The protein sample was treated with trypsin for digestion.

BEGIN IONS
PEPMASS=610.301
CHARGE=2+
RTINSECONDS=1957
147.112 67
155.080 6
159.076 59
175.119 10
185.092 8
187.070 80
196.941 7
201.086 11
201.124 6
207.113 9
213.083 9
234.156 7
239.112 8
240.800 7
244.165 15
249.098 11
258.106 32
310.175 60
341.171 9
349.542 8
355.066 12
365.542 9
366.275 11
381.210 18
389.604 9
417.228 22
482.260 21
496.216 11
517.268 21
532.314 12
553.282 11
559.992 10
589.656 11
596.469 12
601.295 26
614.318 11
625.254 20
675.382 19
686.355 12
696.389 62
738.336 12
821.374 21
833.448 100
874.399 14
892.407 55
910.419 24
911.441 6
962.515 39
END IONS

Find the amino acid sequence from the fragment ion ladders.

The precursor appears at m/z 610.301 with charge 2+; its neutral mass is 1218.587 Da.

y series, C-terminal end first, starting from the mass of water plus a proton (19.018):
y1 147.112: +128.094 = K
y2 310.175: +163.063 = Y
y3 381.210: +71.035 = A
y4 482.260: +101.050 = T
y6 696.389: +214.129 = perhaps L/I + T (order unknown)
y7 833.448: +137.059 = H
How far from the last y ion to MH+? 386.15 = an unassigned stretch

b series, N-terminal end first, starting from the mass of a proton (1.007):
b? 187.070: +186.063 = perhaps W, or A + D, or E + G (order unknown)
b? 258.106: +71.036 = A
b? 625.254: +367.148 = an unassigned stretch
b? 738.336: +113.082 = L/I
b? 910.419: +172.083 = perhaps A + T (order unknown)
MH+ - H2O - last b ion: 291.17 = perhaps K + Y (order unknown)

The complement of y 833.448 lies 129.05 from b 258.106: E
The complement of y 696.389 lies 101.04 from b 625.254: T

Combined: {186.063}AEHTLTAYK. These steps give only the mass of each gap. Mass does not tell L from I, so L stands for either.

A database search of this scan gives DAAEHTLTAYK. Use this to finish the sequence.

Gap 186.063 -> DA (186.064)
Total: 1218.588 Da calculated, 1218.587 Da from the precursor.

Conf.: 99%
Ions assigned:
- 147.112: y1
- 159.076: a2
- 187.070: b2
- 201.086: internal AE
- 239.112: internal HT
- 258.106: b3
- 310.175: y2
- 381.210: y3
- 417.228: y7²⁺
- 482.260: y4
- 517.268: y9²⁺
- 601.295: parent-H2O²⁺
- 625.254: b6
- 696.389: y6
- 738.336: b7
- 821.374: b8-H2O
- 833.448: y7
- 892.407: b9-H2O
- 910.419: b9